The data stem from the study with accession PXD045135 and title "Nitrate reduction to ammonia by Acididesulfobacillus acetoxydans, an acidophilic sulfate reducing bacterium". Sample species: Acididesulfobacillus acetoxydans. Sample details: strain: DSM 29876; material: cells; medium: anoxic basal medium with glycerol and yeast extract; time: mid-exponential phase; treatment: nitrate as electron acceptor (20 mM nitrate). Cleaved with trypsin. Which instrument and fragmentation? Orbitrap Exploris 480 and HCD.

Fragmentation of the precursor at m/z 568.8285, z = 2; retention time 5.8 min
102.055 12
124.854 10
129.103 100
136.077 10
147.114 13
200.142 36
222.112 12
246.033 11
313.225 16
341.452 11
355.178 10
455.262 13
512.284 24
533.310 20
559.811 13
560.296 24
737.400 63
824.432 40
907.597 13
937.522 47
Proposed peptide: AKLSPQGPPGGK
Reliability: 99%
Modifications: none
Formula: C50H85N15O15
Matched intensity: 75%
Source protein: Conserved protein (DEACI_0900, A0A8S0W217)
Residues: 354-365
Taxon: Acididesulfobacillus acetoxydans
Precursor neutral mass: 1135.642 Da
Stretches of unproven order: P5-Q6, P8-G11
Assigned peaks:
102.055 12 none
124.854 10 none
129.103 100 y1-H2O
136.077 10 none
147.114 13 y1
200.142 36 b2
222.112 12 none
246.033 11 none
313.225 16 b3
341.452 11 none
355.178 10 none
455.262 13 y5
512.284 24 y6
533.310 20 y11(2+)
559.811 13 none
560.296 24 none
737.400 63 y8
824.432 40 y9
907.597 13 none
937.522 47 y10